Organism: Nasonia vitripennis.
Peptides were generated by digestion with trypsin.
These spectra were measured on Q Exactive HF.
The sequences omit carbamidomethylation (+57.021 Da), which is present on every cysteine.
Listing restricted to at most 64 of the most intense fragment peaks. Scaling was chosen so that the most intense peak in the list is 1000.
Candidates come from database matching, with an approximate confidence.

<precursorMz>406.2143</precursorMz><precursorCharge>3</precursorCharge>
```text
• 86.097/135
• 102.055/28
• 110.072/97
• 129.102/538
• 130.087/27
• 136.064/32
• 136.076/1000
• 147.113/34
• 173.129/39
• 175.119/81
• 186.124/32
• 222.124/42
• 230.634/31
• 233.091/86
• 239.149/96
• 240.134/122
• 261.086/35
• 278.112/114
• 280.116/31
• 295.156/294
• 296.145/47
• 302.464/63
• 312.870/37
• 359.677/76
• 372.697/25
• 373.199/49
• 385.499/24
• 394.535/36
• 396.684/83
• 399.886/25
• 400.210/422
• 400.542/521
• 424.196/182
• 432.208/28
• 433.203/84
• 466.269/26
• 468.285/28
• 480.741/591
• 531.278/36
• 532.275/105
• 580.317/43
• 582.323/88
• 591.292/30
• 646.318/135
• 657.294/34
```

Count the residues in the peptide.
A total of 9 residues.

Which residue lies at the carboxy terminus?
R = arginine.

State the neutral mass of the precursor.
(m/z − 1.00728) × 3 = 1215.621 Da.

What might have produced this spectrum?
{"QKLEEERER": "secure, 99%"}

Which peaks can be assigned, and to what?
y_1 175.119 | y_3(2+) 230.634 | y_4(2+) 295.156 | y_5(2+) 359.677 | y_6(2+) 424.196 | y_7(2+) 480.741 | y_3-NH3(2+) 222.124 | b_2-H2O 239.149 | b_2-NH3 240.134 | precursor-H2O(3+) 400.210 | precursor-NH3(3+) 400.542 | L/I immonium 86.097 | E immonium 102.055

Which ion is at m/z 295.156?
Ion y_4(2+) is the peak at m/z 295.156: the last 4 residues (ERER), charge 2+.

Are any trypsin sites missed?
Missed cleavages: 2; C-terminal to K2 and R7.

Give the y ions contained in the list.
y1, y3, y4, y5, y6 and y7.